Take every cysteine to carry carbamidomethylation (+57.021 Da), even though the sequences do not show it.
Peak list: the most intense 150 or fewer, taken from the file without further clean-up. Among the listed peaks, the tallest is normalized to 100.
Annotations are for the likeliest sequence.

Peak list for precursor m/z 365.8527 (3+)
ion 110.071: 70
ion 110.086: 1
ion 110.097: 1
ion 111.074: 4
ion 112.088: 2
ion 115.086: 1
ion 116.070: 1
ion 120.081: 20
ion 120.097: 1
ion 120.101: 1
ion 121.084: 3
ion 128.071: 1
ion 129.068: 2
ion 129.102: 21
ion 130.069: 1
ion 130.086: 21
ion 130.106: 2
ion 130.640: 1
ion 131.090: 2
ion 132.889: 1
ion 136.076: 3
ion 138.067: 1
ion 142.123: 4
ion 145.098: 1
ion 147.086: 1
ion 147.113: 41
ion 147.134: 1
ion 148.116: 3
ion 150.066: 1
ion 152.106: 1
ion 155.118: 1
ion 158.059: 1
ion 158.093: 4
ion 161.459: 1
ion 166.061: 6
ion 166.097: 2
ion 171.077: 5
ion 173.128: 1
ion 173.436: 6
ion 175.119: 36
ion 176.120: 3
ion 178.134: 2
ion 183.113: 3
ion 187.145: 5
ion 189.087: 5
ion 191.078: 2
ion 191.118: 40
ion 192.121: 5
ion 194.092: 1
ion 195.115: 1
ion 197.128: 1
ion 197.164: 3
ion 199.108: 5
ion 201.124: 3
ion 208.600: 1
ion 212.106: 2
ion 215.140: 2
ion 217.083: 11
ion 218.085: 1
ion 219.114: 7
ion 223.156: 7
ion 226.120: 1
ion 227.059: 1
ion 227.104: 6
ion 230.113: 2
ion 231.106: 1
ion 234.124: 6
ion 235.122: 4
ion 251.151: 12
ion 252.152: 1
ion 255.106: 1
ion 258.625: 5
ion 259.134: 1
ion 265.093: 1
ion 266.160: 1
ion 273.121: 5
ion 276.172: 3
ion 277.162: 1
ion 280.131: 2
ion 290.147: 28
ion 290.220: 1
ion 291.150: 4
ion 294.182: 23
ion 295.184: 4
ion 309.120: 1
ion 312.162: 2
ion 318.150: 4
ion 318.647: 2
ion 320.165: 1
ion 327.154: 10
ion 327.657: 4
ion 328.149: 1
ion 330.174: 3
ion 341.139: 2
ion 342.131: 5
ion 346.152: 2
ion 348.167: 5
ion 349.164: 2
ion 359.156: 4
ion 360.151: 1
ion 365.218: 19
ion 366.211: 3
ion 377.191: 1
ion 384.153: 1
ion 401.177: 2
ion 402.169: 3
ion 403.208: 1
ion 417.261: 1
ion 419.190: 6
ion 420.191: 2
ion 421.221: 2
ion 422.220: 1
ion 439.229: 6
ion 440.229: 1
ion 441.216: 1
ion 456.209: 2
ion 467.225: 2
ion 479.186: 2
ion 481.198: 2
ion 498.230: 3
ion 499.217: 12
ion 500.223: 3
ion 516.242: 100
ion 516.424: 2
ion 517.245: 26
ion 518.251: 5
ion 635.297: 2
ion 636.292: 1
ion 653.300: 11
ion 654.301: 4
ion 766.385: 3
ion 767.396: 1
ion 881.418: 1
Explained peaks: 175.12: y1; 290.15: y2; 419.19: y3; 516.24: y4; 258.63: y4²⁺; 653.30: y5; 327.15: y5²⁺; 766.39: y6; 881.42: y7; 441.22: y7²⁺; 215.14: b2; 158.09: y1-NH3; 273.12: y2-NH3; 401.18: y3-H2O; 402.17: y3-NH3; 498.23: y4-H2O; 499.22: y4-NH3; 635.30: y5-H2O; 318.15: y5-H2O²⁺; 197.13: b2-H2O; 187.15: a2; 189.09: internal TD-CO; 199.11: internal PE-CO; 217.08: internal TD; 223.16: internal LH-CO; 227.10: internal PE; 251.15: internal LH; 342.13: internal PED; 467.23: internal TDLH; 110.07: imm H; 112.09: imm R-NH3; 111.07: imm H 13C; 176.12: y1 13C; 218.09: internal TD 13C; 252.15: internal LH 13C; 291.15: y2 13C; 327.66: y5²⁺ 13C; 420.19: y3 13C; 500.22: y4-NH3 13C; 517.25: y4 13C; 518.25: y4 13C2; 654.30: y5 13C; 767.40: y6 13C
Leading candidate: ITDLHPEDR
How sure: 99%
Alternative assignments: n/a
Monoisotopic mass: 1094.5356 Da
Mass error: +0.6 ppm
Share of listed intensity explained: 55%
Bonds covered: 7 of 8
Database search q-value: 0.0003
Source protein: 4-hydroxy-3-methylbut-2-enyl diphosphate reductase (ispH, Q8RI52)
Residues: 617-625
Taxon: Fusobacterium nucleatum
Neutral mass: 1094.536 Da

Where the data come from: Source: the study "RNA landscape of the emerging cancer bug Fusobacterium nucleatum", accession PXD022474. The material is from Fusobacterium nucleatum subsp. nucleatum ATCC 23726. Proteins alkylated, acetone precipitated and trypsin digested; peptides desalted and analysed by nano LC-MS/MS on an Orbitrap Fusion with PicoView ion source. Experimental condition: strain: ATCC 23726. For digestion, trypsin was used. The instrument was Orbitrap Fusion, and the fragmentation method was HCD.